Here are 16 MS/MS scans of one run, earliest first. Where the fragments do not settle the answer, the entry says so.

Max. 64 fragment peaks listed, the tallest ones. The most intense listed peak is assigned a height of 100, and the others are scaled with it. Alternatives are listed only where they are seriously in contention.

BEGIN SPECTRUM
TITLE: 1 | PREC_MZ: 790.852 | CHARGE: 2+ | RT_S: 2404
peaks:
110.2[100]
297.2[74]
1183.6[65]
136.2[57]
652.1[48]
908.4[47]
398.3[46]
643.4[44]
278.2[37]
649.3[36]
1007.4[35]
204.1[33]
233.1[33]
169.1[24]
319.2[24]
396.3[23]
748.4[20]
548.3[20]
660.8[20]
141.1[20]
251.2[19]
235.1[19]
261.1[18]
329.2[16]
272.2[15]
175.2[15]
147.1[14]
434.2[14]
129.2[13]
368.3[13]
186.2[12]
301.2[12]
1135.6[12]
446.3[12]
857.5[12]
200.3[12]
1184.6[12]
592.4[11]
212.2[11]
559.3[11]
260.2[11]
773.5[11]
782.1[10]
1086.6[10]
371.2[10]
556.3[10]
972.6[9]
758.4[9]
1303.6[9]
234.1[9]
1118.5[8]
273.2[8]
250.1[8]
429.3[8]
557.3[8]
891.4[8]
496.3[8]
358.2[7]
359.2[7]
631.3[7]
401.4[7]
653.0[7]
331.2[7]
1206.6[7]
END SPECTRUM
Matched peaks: 908.4: y8, 643.4: y12-H2O++, 278.2: b2, 649.3: y6, 1007.4: y9, 204.1: y2, 319.2: y3, 748.4: y7, 548.3: y5, 261.1: b2-NH3, 147.1: y1, 434.2: y4, 129.2: y1-H2O, 186.2: y2-H2O, 301.2: y3-H2O, 1135.6: y10, 446.3: b4, 260.2: b2-H2O, 782.1: p-H2O++, 556.3: b5-H2O, 1303.6: y12, 1118.5: y10-NH3, 250.1: a2, 429.3: b4-NH3, 891.4: y8-NH3, 358.2: b3-NH3, 631.3: y6-H2O, 1206.6: y11
Call: YNPAQVC(cam)VTNDN(deam)GK 99%
Molecular formula: C65H101N19O25S
Share of listed intensity explained: 39%
Bonds covered: 12 of 13
Residues the ladder does not order: Y1-N2

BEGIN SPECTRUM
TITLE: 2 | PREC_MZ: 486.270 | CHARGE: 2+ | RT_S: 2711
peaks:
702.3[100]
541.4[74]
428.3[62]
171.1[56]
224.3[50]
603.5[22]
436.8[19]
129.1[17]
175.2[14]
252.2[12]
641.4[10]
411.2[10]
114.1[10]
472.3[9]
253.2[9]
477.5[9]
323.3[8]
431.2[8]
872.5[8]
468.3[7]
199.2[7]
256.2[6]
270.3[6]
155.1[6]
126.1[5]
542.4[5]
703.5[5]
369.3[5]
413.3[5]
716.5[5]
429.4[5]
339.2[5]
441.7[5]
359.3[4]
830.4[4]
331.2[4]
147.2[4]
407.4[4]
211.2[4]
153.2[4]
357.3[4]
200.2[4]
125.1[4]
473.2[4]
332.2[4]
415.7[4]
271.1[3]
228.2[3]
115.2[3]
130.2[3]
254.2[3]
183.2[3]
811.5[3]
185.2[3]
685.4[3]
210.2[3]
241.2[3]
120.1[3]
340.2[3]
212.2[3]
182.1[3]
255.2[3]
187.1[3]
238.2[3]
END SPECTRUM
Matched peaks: 603.5: y5, 175.2: y1, 472.3: y4, 477.5: p-H2O++, 256.2: b3, 155.1: b2, 369.3: b4, 716.5: y6, 359.3: y3, 473.2: y4 iso1, 238.2: b3-H2O
Call: (+26)-AGTIMISPR 70%

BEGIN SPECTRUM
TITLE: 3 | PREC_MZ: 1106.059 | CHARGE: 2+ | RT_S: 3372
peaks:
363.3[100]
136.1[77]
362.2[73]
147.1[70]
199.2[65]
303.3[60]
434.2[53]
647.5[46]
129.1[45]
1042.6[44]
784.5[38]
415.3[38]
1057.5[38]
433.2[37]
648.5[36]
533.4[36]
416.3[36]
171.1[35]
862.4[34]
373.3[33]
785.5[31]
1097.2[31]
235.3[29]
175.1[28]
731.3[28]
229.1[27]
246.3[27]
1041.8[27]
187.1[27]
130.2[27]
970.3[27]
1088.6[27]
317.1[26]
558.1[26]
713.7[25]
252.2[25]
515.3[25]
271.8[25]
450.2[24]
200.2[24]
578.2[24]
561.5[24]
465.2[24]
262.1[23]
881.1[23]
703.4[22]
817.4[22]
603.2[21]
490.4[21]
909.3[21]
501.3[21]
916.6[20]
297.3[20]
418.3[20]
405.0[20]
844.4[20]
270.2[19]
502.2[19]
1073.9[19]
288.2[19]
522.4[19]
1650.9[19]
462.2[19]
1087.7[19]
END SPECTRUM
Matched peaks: 136.1: Imm-Y, 362.2: b3, 147.1: y1, 199.2: b2, 434.2: y4, 647.5: y6, 129.1: y1-H2O, 784.5: y7, 415.3: b4-H2O, 1057.5: y10, 433.2: b4, 533.4: y5, 171.1: a2, 862.4: b8, 731.3: b7-H2O or y14++, 515.3: y5-H2O, 561.5: b5, 262.1: y2, 844.4: b8-H2O
Call: VVYAQSTLGAYSSVHNVTADK via the M+1 peak 99%
Molecular formula: C97H152N26O33
Share of listed intensity explained: 40%
Bonds covered: 12 of 20
Residues the ladder does not order: S6-L8, G9-Y11, S12-V14, T18-A19

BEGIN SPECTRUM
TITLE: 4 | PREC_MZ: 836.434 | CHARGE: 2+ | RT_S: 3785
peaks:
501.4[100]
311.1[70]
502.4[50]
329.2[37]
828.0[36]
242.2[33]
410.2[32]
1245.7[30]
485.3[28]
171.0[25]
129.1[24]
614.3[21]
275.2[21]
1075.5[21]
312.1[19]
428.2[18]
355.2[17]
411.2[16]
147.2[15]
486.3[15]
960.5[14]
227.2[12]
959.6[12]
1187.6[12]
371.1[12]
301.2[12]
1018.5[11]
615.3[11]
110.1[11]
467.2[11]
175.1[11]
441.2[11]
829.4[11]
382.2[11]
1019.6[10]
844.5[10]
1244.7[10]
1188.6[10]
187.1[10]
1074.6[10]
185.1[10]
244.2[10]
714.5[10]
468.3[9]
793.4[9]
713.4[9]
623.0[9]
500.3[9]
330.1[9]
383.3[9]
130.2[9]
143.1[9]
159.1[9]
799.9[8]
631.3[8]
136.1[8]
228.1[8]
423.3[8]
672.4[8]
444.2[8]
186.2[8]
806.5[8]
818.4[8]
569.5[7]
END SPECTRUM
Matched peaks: 501.4: y4, 311.1: b4-H2O, 329.2: b4, 242.2: b3, 410.2: b5-H2O, 485.3: b6, 171.0: b2, 129.1: y1-H2O, 275.2: y2, 428.2: b5, 147.2: y1, 959.6: y8, 1187.6: y10, 301.2: a4, 467.2: b6-H2O, 844.5: y7, 1244.7: y11, 1188.6: y10 iso1, 1074.6: y9, 713.4: y6 or b8, 623.0: y11++, 143.1: a2, 672.4: y12++
Call: (+26)-SGASVGIDDMVIPEKK 90%
Share of listed intensity explained: 50%
Bonds covered: 11 of 15
Residues the ladder does not order: S1-G2, M10-I12, P13-E14

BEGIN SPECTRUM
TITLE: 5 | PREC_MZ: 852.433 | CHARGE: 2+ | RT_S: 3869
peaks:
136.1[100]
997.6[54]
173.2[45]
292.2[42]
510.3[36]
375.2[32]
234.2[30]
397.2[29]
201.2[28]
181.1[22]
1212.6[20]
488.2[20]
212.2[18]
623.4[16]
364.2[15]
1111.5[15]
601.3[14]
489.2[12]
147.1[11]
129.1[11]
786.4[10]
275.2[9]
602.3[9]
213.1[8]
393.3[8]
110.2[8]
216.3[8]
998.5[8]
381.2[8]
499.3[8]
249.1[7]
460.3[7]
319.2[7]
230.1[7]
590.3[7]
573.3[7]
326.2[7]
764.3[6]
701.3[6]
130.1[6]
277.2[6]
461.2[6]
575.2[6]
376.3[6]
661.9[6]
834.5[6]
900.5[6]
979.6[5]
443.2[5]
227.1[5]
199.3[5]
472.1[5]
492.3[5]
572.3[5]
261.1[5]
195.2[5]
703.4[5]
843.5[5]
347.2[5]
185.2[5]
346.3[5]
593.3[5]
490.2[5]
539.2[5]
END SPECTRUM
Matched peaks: 136.1: Imm-Y, 997.6: y8, 173.2: a2, 510.3: y4, 234.2: y2, 397.2: y3, 201.2: b2, 1212.6: y10, 623.4: y5, 364.2: b3, 1111.5: y9, 147.1: y1, 129.1: y1-H2O, 786.4: y6, 998.5: y8 iso1, 499.3: y8++, 575.2: b5-H2O, 979.6: y8-H2O, 843.5: p-H2O++, 347.2: b3-NH3, 346.3: b3-H2O, 593.3: b5
Call: SLYQTNPNYILYSK 50%; else SLYQTNPNYLLYSK 50%
Mass alone cannot separate the I and L versions.

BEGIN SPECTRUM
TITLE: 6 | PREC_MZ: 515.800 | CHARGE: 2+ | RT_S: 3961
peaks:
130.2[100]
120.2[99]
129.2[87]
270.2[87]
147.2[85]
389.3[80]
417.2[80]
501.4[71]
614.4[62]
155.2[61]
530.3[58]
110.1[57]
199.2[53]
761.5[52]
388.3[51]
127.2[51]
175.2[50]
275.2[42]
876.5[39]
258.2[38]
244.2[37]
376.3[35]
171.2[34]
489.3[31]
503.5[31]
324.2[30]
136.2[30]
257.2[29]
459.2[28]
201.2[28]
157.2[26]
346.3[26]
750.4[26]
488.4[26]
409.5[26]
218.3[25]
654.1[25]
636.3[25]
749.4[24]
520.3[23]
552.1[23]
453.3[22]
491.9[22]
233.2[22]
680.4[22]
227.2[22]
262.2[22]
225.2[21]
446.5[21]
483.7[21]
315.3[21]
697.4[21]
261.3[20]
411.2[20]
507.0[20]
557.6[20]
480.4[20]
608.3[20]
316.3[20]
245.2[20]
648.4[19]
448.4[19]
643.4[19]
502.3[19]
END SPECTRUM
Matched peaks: 120.2: Imm-F, 270.2: b3, 147.2: y1, 417.2: b4, 501.4: y4, 614.4: y5, 155.2: b2, 530.3: b5, 761.5: y6, 388.3: y3, 127.2: a2, 275.2: y2, 876.5: y7, 257.2: y2-H2O, 507.0: p-H2O++, 643.4: b6, 502.3: y4 iso1
Call: (+26)-AGDFLLLQK 90%
Share of listed intensity explained: 39%
Bonds covered: 7 of 8
Residues the ladder does not order: A1-G2

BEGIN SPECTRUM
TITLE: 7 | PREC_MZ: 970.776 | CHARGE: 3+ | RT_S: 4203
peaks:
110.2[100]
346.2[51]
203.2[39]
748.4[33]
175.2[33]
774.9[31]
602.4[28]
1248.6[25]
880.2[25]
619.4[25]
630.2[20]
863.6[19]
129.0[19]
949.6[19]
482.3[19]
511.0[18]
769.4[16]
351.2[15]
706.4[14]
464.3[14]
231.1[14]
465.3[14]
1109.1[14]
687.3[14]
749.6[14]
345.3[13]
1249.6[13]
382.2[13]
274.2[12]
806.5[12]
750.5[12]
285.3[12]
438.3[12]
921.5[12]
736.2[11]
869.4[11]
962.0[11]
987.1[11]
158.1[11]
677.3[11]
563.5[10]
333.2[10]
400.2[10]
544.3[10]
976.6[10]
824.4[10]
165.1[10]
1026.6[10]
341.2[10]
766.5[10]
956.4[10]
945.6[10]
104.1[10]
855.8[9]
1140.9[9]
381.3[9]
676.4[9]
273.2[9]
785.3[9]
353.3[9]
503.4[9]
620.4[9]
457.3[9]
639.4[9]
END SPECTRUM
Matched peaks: 110.2: Imm-H, 346.2: b3, 203.2: a2, 748.4: y6, 175.2: y1, 774.9: y13++, 602.4: y5-NH3 or a5, 1248.6: y11, 880.2: y15++, 619.4: y5, 630.2: b5, 863.6: y7, 482.3: y4, 706.4: y12++, 464.3: y4-H2O, 231.1: b2, 687.3: b6, 749.6: y6 iso1, 345.3: y3, 1249.6: y11 iso1, 274.2: y2, 158.1: y1-NH3, 976.6: y8, 945.6: y16++, 104.1: Imm-M, 855.8: y21+++ or b21+++, 620.4: y5 iso1
Call: MVDFHGWM(ox)MPLHYGSQLDEHHAVR via the M+1 peak 80%; else MVDFHGWMM(ox)PLHYGSQLDEHHAVR via the M+1 peak 20%
These differ only in where the modification sits.

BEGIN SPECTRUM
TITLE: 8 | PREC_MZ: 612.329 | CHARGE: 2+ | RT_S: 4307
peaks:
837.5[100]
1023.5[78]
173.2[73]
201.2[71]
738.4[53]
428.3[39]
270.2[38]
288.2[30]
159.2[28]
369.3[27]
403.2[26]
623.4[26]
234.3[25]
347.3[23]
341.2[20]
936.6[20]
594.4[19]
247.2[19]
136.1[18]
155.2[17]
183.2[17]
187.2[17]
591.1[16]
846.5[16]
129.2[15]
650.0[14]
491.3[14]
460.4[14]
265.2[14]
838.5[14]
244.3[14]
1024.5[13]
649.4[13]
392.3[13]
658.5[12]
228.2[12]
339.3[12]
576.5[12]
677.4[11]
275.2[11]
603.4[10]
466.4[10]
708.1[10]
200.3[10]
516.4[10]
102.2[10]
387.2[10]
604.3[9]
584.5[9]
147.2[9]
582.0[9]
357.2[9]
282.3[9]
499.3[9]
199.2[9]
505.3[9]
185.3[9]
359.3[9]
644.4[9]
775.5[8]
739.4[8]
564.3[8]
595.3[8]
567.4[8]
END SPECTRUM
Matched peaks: 837.5: y7, 1023.5: y9, 173.2: a2, 201.2: b2, 738.4: y6, 270.2: b3-H2O, 288.2: b3, 369.3: b4-H2O, 623.4: y5, 234.3: y2, 347.3: y3, 936.6: y8, 136.1: Imm-Y, 183.2: b2-H2O, 129.2: y1-H2O, 460.4: y4, 838.5: y7 iso1, 1024.5: y9 iso1, 603.4: p-H2O++, 387.2: b4, 147.2: y1, 359.3: a4, 739.4: y6 iso1
Call: AQ(deam)SVVDYLISK 98%
Molecular formula: C55H90N12O19
Share of listed intensity explained: 56%
Bonds covered: 9 of 10
Residues the ladder does not order: A1-Q2

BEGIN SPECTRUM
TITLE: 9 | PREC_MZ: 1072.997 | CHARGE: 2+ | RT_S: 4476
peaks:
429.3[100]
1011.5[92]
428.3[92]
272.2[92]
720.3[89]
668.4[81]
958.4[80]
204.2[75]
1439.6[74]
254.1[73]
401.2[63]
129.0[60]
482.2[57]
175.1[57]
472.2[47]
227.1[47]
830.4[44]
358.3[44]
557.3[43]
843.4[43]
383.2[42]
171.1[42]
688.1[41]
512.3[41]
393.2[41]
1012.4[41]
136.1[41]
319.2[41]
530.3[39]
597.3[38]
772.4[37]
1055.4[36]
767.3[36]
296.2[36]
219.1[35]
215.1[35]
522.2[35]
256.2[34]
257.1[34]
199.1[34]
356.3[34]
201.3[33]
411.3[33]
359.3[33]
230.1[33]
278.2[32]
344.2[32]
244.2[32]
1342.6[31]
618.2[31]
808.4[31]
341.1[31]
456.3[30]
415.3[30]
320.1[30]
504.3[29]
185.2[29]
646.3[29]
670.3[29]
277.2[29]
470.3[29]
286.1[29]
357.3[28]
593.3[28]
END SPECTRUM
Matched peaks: 1011.5: y9, 272.2: b3, 720.3: y13++, 668.4: y6, 204.2: y2, 1439.6: y13, 254.1: b3-H2O, 482.2: y4, 472.2: b5-H2O, 171.1: b2, 1012.4: y9 iso1, 136.1: Imm-Y, 319.2: y3, 597.3: y5, 767.3: y7, 244.2: a3, 1342.6: y12
Call: GLTMSSEPPAYPFVADYN(deam)GK 98%
Molecular formula: C97H141N21O32S
Share of listed intensity explained: 34%
Bonds covered: 11 of 19
Protein: Putative virion structural protein 13 (SPN3US_0146, G5DEN9)
Residues the ladder does not order: G1-L2, M4-E7, P9-Y11, P12-F13, G19-K20

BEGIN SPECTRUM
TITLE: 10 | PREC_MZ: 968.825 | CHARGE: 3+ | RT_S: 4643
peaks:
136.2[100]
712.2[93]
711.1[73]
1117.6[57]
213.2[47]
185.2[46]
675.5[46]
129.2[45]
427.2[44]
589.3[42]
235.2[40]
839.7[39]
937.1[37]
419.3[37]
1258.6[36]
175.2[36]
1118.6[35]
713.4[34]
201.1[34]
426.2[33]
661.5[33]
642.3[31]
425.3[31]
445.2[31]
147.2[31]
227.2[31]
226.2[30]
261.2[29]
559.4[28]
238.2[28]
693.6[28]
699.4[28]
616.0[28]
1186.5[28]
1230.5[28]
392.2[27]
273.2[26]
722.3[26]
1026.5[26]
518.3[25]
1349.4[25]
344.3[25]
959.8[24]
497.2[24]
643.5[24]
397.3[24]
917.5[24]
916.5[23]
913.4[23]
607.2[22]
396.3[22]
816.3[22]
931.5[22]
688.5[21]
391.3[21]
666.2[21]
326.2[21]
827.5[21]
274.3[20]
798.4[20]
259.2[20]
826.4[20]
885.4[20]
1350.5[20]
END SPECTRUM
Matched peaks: 136.2: Imm-Y, 1117.6: y11, 675.5: b12++, 589.3: y6, 419.3: y4, 1118.6: y11 iso1, 201.1: b2, 147.2: y1, 261.2: y2, 559.4: y11++, 699.4: b6, 616.0: y12++, 1186.5: b11, 722.3: y14++, 518.3: y5, 917.5: y17++, 913.4: b8, 931.5: y9, 688.5: y7, 798.4: b7, 885.4: b16-H2O++ or a8
Call: AEYTPHVDTGDYIIVLN(deam)ADKVAVTGNK 95%
Molecular formula: C129H202N32O44
Share of listed intensity explained: 34%
Bonds covered: 17 of 26
Residues the ladder does not order: A1-E2, Y3-H6, T9-G10, I14-V15, N17-A18, D19-K20, T24-G25

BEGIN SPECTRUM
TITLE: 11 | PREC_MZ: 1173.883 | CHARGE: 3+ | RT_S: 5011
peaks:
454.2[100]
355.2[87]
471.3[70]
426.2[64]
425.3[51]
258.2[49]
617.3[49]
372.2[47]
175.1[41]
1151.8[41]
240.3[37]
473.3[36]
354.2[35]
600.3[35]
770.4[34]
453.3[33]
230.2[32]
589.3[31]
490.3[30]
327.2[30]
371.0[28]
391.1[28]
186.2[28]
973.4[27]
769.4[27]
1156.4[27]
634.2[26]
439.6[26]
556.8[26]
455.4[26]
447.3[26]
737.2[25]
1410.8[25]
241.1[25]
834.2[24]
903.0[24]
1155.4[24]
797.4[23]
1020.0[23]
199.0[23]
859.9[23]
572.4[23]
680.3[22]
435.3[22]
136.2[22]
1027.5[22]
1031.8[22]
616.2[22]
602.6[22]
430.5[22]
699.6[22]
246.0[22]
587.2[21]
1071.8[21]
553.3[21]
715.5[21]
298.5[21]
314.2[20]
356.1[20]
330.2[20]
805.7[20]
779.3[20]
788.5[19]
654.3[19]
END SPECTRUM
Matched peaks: 454.2: b4-NH3, 355.2: b3-NH3, 471.3: b4, 258.2: b2, 617.3: b5-NH3, 372.2: b3, 473.3: y4, 354.2: b3-H2O, 453.3: b4-H2O, 230.2: a2, 769.4: a6, 634.2: b5, 797.4: b6, 136.2: Imm-Y, 1027.5: y10, 616.2: b5-H2O, 602.6: y5, 430.5: y8++, 356.1: b3-NH3 iso1, 805.7: y15++, 779.3: b6-H2O
Call: QENVYYYITTLNENYHM(ox)PAMPAGAEEGIRK via the M+1 peak 55%; else QENVYYYITTLNENYHMPAM(ox)PAGAEEGIRK via the M+1 peak 30%
These differ only in where the modification sits.

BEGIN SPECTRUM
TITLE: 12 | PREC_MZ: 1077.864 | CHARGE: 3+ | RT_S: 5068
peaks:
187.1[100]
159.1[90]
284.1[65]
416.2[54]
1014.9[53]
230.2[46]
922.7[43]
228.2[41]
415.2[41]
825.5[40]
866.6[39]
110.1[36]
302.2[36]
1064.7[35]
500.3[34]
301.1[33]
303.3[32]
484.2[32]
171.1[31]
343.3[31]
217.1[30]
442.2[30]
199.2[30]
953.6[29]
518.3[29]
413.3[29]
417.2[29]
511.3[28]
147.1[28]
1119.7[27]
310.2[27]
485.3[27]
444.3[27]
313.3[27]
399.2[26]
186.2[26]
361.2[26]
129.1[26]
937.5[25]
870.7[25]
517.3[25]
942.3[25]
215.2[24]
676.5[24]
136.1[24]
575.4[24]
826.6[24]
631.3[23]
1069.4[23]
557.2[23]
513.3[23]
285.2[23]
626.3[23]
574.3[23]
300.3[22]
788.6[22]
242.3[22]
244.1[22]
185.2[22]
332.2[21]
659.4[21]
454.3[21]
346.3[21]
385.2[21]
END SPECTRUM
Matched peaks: 187.1: b2, 159.1: a2, 284.1: y2, 416.2: b4, 1014.9: b20++ or y18++, 825.5: y7, 866.6: y15++, 110.1: Imm-H, 1064.7: y19++, 301.1: b3, 484.2: y4, 953.6: y8, 413.3: y3, 147.1: y1, 1119.7: y20-H2O++, 399.2: b4-NH3, 129.1: y1-H2O, 517.3: b5, 826.6: y7 iso1, 631.3: y5, 557.2: b6-NH3, 574.3: b6
Call: DANDTGSTDVQVALLTAQIN(deam)HLQGHFAEHK 30%; else DANDTGSTDVQVALLTAQ(deam)INHLQGHFAEHK 30%; else DANDTGSTDVQVALLTAQINHLQGHFAEHK via the M+1 peak 20%

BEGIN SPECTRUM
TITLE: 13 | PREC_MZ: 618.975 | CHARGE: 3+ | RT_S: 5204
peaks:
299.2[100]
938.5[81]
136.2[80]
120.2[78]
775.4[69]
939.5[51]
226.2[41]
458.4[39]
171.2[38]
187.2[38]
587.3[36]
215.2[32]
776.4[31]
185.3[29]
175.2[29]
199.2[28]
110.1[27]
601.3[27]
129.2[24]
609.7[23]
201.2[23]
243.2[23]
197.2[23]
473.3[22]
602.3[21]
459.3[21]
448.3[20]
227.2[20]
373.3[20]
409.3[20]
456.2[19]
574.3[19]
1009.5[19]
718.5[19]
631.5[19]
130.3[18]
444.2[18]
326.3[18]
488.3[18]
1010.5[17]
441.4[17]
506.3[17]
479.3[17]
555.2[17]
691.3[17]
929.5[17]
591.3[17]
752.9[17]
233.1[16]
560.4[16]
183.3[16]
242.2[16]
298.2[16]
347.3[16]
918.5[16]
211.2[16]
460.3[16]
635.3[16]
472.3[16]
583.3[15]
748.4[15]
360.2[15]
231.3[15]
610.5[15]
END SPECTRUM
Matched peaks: 938.5: y8, 136.2: Imm-Y, 120.2: Imm-F, 775.4: y7, 939.5: y8 iso1, 458.4: y4, 587.3: y5, 215.2: a2, 776.4: y7 iso1, 175.2: y1, 201.2: y3++, 243.2: b2, 473.3: b4, 1009.5: y9, 718.5: y6 or b13-H2O++, 691.3: y12++
Call: EITEPQFAYGMEGLLR via the M+1 peak 99%
Molecular formula: C83H128N20O26S
Share of listed intensity explained: 39%
Bonds covered: 9 of 15
Residues the ladder does not order: E1-I2, T3-E4, P5-F7, G10-M11

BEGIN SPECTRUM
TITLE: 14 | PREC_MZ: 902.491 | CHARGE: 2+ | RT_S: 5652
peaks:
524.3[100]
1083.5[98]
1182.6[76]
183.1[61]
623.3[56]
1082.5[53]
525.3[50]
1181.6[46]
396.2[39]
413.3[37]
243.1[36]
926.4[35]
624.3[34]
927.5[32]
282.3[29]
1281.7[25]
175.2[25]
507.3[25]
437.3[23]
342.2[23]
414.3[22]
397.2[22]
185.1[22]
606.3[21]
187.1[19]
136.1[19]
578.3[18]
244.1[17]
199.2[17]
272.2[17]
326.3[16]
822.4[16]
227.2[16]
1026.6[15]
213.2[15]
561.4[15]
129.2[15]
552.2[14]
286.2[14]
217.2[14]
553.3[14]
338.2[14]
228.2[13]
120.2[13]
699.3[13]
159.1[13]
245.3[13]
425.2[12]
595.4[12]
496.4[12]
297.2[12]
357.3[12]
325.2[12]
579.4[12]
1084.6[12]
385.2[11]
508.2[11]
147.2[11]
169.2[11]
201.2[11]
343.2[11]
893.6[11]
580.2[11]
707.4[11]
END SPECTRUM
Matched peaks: 524.3: b5, 183.1: b2, 623.3: b6, 1082.5: y9, 1181.6: y10, 396.2: b4, 926.4: y7, 282.3: b3, 175.2: y1, 507.3: b5-NH3, 437.3: y3, 606.3: b6-NH3, 136.1: Imm-Y, 552.2: y4, 338.2: y2, 120.2: Imm-F, 699.3: y5, 595.4: a6, 508.2: b5-NH3 iso1, 893.6: p-H2O++
Call: (+26)-VGVNQVVGVNLFDVYR 85%
Share of listed intensity explained: 40%
Bonds covered: 12 of 15
Residues the ladder does not order: V1-G2, G8-V9, N10-L11

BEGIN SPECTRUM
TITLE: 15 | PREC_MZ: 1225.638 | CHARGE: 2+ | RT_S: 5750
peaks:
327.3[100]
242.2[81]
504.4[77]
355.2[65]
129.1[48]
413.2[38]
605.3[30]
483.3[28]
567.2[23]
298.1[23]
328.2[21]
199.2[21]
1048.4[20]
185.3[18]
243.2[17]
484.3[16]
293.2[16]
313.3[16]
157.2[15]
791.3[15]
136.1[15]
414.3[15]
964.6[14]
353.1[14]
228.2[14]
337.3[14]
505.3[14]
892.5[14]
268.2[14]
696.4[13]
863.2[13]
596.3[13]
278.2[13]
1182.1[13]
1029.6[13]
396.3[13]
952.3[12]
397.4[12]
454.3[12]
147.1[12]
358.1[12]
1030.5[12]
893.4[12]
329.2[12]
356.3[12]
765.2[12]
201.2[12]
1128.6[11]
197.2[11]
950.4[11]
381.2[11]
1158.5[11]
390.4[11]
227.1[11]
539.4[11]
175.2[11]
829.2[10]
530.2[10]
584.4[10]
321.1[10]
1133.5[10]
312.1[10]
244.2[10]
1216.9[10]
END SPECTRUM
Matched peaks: 327.3: a4, 242.2: b3, 504.4: y4, 355.2: b4, 129.1: y1-H2O, 605.3: y5, 483.3: b5, 185.3: b2, 157.2: a2, 791.3: y6, 337.3: b4-H2O, 505.3: y4 iso1, 892.5: y7, 278.2: y2, 1029.6: y8, 147.1: y1, 356.3: b4 iso1, 1158.5: y9
Call: SPGIKPVIEAWIEHTWTPEMK via the M+1 peak 99%
Molecular formula: C114H173N27O31S
Share of listed intensity explained: 48%
Bonds covered: 12 of 20
Protein: Uncharacterized protein (SPN3US_0099, G5DEJ2)
Residues the ladder does not order: S1-P2, P6-I12, P18-E19

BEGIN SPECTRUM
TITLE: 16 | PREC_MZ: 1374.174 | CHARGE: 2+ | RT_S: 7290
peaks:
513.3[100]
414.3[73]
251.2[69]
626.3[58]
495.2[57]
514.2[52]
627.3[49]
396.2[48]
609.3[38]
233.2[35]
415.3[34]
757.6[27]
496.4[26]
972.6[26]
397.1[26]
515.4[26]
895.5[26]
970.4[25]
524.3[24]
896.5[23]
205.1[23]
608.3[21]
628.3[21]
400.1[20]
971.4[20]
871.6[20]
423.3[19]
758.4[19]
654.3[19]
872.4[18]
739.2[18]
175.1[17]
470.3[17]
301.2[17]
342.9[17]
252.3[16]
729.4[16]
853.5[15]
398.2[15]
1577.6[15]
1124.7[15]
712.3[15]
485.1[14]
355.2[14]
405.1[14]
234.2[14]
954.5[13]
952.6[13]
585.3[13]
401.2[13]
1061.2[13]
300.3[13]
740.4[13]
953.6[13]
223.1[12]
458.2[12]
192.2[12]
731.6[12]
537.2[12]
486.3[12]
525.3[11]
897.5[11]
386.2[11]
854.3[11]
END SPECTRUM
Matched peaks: 609.3: b5-H2O, 895.5: y7, 524.3: y4, 423.3: y3, 872.4: b7, 175.1: y1, 405.1: y3-H2O, 954.5: b8-NH3, 1061.2: y18++, 525.3: y4 iso1
Call: (carb)-AHYVLMNVEAPQEVIDELETTFR 70%

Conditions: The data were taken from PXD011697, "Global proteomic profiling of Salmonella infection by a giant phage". The sample derives from Salmonella phage SPN3US. Enzyme: trypsin. Acquisition instrument: Orbitrap Fusion Lumos. MS2 resolution: low (0.5 m/z tolerance).